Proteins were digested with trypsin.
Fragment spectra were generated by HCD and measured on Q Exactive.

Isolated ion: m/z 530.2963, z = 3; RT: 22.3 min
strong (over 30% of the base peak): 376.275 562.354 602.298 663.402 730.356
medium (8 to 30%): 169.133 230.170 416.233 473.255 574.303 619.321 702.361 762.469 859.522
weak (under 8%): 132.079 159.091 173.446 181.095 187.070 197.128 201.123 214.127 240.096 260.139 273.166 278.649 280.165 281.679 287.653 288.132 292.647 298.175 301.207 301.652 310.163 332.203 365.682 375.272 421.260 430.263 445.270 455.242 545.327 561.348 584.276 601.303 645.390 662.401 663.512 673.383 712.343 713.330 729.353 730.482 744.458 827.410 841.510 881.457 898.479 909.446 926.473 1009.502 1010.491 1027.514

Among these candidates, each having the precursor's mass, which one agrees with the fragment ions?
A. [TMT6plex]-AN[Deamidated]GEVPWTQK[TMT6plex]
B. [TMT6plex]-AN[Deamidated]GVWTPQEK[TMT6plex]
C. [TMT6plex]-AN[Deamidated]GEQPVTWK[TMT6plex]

Answer: C, [TMT6plex]-AN[Deamidated]GEQPVTWK[TMT6plex]. Matched ions (b and y): 5 for A, 4 for B and 16 for C.

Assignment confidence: very high
Peak identities: y1 +K[TMT6plex] (376.275) | y2 +W (562.354) | y2++ (281.679) | y3 +T (663.402) | y3++ (332.203) | y4 +V (762.469) | y5 +P (859.522) | y5++ (430.263) | b1 +[TMT6plex]-A (301.207) | b2 +N[Deamidated] (416.233) | b3 +G (473.255) | b4 +E (602.298) | b5 +Q (730.356) | b6 +P (827.410) | b7 +V (926.473) | b8 +T (1027.514) | y2-NH3 (545.327) | y2-NH3++ (273.166) | y3-H2O (645.390) | y4-H2O (744.458) | y5-H2O (841.510) | y5-H2O++ (421.260) | b3-H2O (455.242) | b5-H2O (712.343) | b5-NH3 (713.330) | b7-NH3 (909.446) | b8-NH3 (1010.491) | a4 (574.303) | a5 (702.361) | a7 (898.479) | PV-CO internal (169.133) | GE internal (187.070) | PV internal (197.128) | VT internal (201.123) | TW-CO internal (260.139) | PVT-H2O internal (280.165) | TW internal (288.132) | PVT internal (298.175) | W immonium (159.091) | whole tag (230.170)